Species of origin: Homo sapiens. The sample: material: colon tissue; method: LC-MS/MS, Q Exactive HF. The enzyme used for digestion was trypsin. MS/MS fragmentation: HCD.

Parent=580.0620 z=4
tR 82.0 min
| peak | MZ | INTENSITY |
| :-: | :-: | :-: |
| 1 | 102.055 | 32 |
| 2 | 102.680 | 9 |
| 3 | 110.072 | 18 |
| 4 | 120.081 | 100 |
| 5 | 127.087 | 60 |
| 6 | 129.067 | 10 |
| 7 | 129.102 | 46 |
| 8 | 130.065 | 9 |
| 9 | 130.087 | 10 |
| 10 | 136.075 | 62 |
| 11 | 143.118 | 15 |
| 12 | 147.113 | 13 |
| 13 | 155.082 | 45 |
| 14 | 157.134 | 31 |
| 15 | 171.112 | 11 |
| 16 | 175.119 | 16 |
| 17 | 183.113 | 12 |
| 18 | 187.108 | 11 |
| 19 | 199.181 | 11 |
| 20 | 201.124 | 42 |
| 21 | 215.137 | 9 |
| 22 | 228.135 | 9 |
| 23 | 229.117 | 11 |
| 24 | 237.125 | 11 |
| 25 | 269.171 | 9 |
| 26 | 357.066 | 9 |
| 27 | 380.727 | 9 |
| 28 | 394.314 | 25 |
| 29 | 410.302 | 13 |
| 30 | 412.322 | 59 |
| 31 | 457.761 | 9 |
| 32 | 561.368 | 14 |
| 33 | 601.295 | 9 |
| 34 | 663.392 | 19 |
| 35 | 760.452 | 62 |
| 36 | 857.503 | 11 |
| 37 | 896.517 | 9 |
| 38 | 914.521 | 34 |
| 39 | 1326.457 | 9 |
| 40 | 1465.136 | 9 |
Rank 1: EVINYEDIEALIGPPPHGPKK picked at isotope +1 90%
Modifications: none
Chemical formula: C106H166N26O32
Bond coverage: 6 of 20
Protein match: Mitochondrial inner membrane m-AAA protease component paraplegin (SPG7, Q9UQ90)
Taxon: Homo sapiens
Observed mass: 2316.219 Da (M+1 peak)
Peak assignments: a1 at 102.055, immonium H at 110.072, y1-H2O at 129.102, y1-NH3 at 130.087, immonium Y at 136.075, y1 at 147.113, a2 at 201.124, b2 at 229.117, y7²⁺ at 380.727, y9²⁺ at 457.761, b5-H2O at 601.295, y6 at 663.392, y7 at 760.452, y8 at 857.503, y9 at 914.521